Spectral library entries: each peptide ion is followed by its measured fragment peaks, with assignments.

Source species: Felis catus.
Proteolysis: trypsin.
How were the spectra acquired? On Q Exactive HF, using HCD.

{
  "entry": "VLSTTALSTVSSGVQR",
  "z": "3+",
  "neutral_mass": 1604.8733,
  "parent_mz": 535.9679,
  "m_z": [74.061, 84.082, 86.097, 101.071, 102.055, 104.053, 116.071, 120.081, 129.102, 130.087, 136.076, 143.081, 143.118, 147.113, 158.093, 171.077, 171.113, 173.129, 175.120, 183.114, 185.165, 187.147, 201.124, 203.121, 209.053, 213.160, 215.140, 231.114, 240.135, 242.187, 244.166, 249.124, 249.160, 254.114, 258.145, 259.108, 260.197, 261.161, 267.211, 272.124, 277.119, 277.153, 285.222, 286.149, 302.648, 343.162, 351.173, 377.268, 388.231, 395.280, 407.264, 459.268, 518.299, 546.303, 555.319, 570.338, 604.288, 633.333, 701.341, 732.396, 794.385, 833.438, 884.459, 920.481],
  "i": [97, 131, 999, 48, 35, 34, 33, 175, 343, 185, 184, 41, 116, 551, 40, 48, 132, 99, 220, 40, 244, 40, 54, 43, 57, 82, 40, 84, 140, 82, 76, 255, 76, 42, 111, 124, 446, 34, 35, 47, 632, 34, 52, 61, 62, 66, 106, 82, 45, 57, 88, 70, 280, 114, 34, 39, 105, 360, 294, 74, 45, 35, 55, 48],
  "ion": ["Imm-T", "", "Imm-L/I", "Imm-Q", "", "", "", "", "", "", "", "", "", "", "y1-NH3", "", "", "", "y1", "", "a2", "", "", "", "", "b2", "", "", "", "", "", "", "", "", "", "", "", "", "", "", "", "", "", "y2-NH3", "", "", "", "", "", "", "", "y4", "", "y5", "b6-H2O", "", "", "y6", "", "y7", "", "", "", "y9"]
}
Match probability: 99%

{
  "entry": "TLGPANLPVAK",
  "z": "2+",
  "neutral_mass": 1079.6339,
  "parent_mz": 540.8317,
  "m_z": [84.045, 84.081, 86.097, 87.056, 101.072, 120.081, 127.087, 129.103, 130.087, 141.103, 143.118, 147.113, 155.082, 157.061, 169.098, 169.134, 174.088, 183.150, 185.165, 187.144, 197.129, 200.139, 202.082, 207.113, 213.160, 215.139, 218.150, 226.119, 228.134, 234.145, 235.107, 244.108, 260.087, 260.198, 268.166, 272.161, 283.141, 312.194, 313.195, 317.219, 349.151, 396.223, 405.248, 414.273, 425.252, 432.245, 436.219, 446.222, 453.245, 501.249, 519.279, 527.357, 641.398, 666.347, 674.319, 712.432, 753.376, 809.490, 849.417, 850.398, 866.515, 867.409, 980.506, 981.504],
  "i": [33, 87, 999, 66, 112, 117, 96, 169, 118, 47, 64, 239, 102, 30, 71, 91, 31, 50, 967, 713, 66, 33, 72, 33, 220, 161, 97, 27, 53, 29, 31, 28, 63, 40, 38, 26, 44, 41, 133, 299, 34, 26, 83, 258, 27, 63, 39, 67, 29, 69, 170, 35, 45, 76, 37, 72, 108, 30, 27, 67, 100, 181, 30, 33],
  "ion": ["", "Imm-K-NH3", "Imm-L/I", "Imm-N", "", "", "internal GP-CO", "y1-H2O", "y1-NH3", "internal PA-CO", "", "y1", "internal GP", "", "internal PA", "", "", "", "", "a2", "b2-H2O", "y2-H2O", "", "", "", "b2", "y2", "internal GPA", "internal NL", "", "", "", "", "", "internal LGP", "b3", "internal PAN", "", "", "y3", "", "internal PANL", "y8++", "y4", "", "", "", "", "", "", "", "y5", "y6", "", "", "y7", "", "y8", "", "", "y9", "", "", ""]
}
Match probability: 99%

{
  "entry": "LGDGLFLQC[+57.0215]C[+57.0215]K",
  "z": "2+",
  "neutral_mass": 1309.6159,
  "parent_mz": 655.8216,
  "m_z": [101.071, 110.072, 120.081, 129.103, 130.087, 133.043, 136.075, 143.118, 147.113, 171.113, 175.119, 178.063, 183.149, 191.117, 211.144, 219.111, 227.115, 230.078, 233.165, 239.174, 242.150, 244.142, 260.197, 261.158, 282.180, 286.140, 297.157, 298.139, 307.144, 315.166, 318.180, 321.067, 325.230, 343.163, 345.188, 389.216, 396.266, 410.236, 411.223, 428.251, 450.144, 453.247, 467.175, 470.266, 470.334, 471.338, 522.282, 523.271, 540.334, 577.219, 578.206, 595.234, 633.353, 646.353, 646.865, 668.379, 708.316, 840.463, 855.385, 965.543, 966.530, 1025.488, 1066.599, 1197.527],
  "i": [168, 270, 686, 829, 248, 119, 152, 275, 483, 512, 571, 144, 127, 156, 247, 137, 415, 249, 230, 136, 196, 187, 222, 230, 131, 404, 352, 139, 511, 452, 171, 151, 116, 343, 124, 140, 147, 168, 166, 336, 151, 282, 999, 122, 206, 450, 224, 168, 138, 224, 517, 427, 467, 173, 204, 296, 544, 209, 763, 230, 119, 125, 198, 178],
  "ion": ["Imm-Q", "", "Imm-F", "y1-H2O", "y1-NH3", "Imm-C(cam)", "", "a2", "y1", "b2", "", "", "", "", "", "", "", "internal GDG", "", "", "", "", "", "", "", "b3", "", "", "y2", "a4", "internal GLF", "", "", "b4", "", "internal FLQ", "", "", "", "", "y3-NH3", "", "y3", "", "", "", "", "", "", "y4-H2O", "y4-NH3", "y4", "", "", "", "", "y5", "", "y6", "", "", "y8", "", ""]
}
Match probability: 99%

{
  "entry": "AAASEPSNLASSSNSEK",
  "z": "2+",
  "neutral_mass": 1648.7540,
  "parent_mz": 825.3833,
  "m_z": [115.087, 129.103, 141.066, 143.082, 147.113, 159.077, 169.097, 181.097, 185.092, 195.089, 199.071, 204.087, 209.093, 212.103, 214.119, 217.082, 227.103, 238.119, 244.165, 270.109, 281.125, 283.141, 288.120, 296.124, 298.140, 299.136, 301.151, 301.188, 314.135, 324.130, 341.146, 359.157, 363.187, 367.160, 384.235, 385.173, 412.179, 412.223, 454.177, 477.233, 483.258, 527.284, 541.271, 556.309, 564.263, 610.793, 611.293, 651.294, 684.370, 685.373, 738.327, 799.393, 800.398, 808.413, 809.365, 901.447, 922.451, 997.499, 998.501, 1036.499, 1123.525, 1202.572, 1203.555, 1220.577],
  "i": [210, 83, 93, 656, 108, 138, 207, 157, 118, 113, 146, 69, 79, 116, 315, 131, 127, 137, 73, 346, 85, 259, 154, 74, 80, 188, 144, 74, 72, 74, 354, 116, 114, 90, 71, 90, 77, 82, 87, 87, 112, 212, 96, 176, 170, 146, 148, 205, 118, 119, 448, 104, 143, 69, 485, 84, 136, 85, 151, 125, 163, 87, 131, 999],
  "ion": ["a2", "y1-H2O", "internal AS-H2O", "b2", "y1", "internal AS", "", "", "internal PS", "", "internal SE-H2O", "", "internal EP-H2O", "", "b3", "internal SE", "internal EP", "", "", "internal ASE-H2O", "internal PSN-H2O", "b4-H2O", "internal ASE", "internal SEP-H2O", "", "internal PSN", "b4", "", "internal SEP", "", "", "internal AASE", "y3", "", "", "internal ASEP", "b5-H2O", "internal PSNL", "", "y4", "internal PSNLA", "", "", "", "y5", "y12++", "y12++ 13C", "y6", "", "", "y7", "", "", "", "y8", "", "y9", "", "", "y10", "y11", "y12-H2O", "y12-NH3", "y12"]
}
Match probability: 99%